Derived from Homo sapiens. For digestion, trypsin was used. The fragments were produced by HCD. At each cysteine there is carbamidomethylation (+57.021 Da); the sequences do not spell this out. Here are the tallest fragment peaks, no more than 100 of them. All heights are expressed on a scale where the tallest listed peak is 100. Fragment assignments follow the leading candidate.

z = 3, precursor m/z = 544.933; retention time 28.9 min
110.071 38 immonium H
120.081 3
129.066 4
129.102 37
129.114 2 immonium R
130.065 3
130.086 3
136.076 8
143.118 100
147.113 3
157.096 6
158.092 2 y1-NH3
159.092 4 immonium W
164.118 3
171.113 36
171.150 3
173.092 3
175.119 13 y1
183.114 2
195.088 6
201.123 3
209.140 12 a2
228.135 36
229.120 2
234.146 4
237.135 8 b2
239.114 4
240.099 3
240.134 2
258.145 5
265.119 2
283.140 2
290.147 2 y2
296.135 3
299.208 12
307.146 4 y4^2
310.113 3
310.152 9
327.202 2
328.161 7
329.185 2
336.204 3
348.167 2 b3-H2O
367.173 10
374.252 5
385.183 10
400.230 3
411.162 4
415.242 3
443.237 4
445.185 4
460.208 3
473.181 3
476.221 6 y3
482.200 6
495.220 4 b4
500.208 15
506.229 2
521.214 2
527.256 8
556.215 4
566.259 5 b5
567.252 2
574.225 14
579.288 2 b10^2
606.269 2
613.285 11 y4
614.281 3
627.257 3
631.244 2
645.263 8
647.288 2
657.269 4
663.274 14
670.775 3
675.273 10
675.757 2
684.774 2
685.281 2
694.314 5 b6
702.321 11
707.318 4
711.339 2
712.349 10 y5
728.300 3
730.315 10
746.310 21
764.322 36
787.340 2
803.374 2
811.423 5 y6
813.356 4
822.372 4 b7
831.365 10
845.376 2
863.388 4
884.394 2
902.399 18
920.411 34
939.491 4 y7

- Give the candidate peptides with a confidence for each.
  HVEEAQQVVHWDR
Confidence: 99%
Not ruled out: none found